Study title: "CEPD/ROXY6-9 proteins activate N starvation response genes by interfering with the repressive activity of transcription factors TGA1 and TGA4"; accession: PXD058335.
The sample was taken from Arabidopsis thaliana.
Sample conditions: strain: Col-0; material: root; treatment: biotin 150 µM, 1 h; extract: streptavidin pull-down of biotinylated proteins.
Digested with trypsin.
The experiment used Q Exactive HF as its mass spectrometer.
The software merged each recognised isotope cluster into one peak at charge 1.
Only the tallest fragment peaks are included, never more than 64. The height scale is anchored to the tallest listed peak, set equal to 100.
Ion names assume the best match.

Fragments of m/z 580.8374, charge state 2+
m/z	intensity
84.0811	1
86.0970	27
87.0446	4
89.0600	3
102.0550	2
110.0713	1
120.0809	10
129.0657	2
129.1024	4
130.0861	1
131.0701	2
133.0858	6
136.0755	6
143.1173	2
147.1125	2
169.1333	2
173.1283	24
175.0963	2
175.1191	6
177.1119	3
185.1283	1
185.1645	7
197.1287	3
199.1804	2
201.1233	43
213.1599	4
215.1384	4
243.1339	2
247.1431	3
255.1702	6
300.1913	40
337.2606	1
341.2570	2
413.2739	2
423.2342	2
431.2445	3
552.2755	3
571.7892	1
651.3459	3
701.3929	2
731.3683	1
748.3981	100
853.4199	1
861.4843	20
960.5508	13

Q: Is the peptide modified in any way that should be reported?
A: None to report.

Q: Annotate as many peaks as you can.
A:
175.1191	y1 +R
423.2342	y3 +TF
552.2755	y4 +E
651.3459	y5 +V
748.3981	y6 +P
861.4843	y7 +L
431.2445	y7(2+)
960.5508	y8 +V
201.1233	b2 +SL
300.1913	b3 +V
413.2739	b4 +L
731.3683	y6-17
173.1283	a2
169.1333	PV-28 internal
185.1645	LV-28 internal
197.1287	PV internal
213.1599	LV internal
86.0970	imm. L/I
102.0550	imm. E
120.0809	imm. F

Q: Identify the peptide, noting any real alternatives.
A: {"SLVLPVETFR": "99%"}

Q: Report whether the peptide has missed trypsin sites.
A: No missed sites.

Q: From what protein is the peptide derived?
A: Protein TPLATE (TPLATE, F4J8D3), residues 240 to 249 (other genes whose proteins hold it: 1).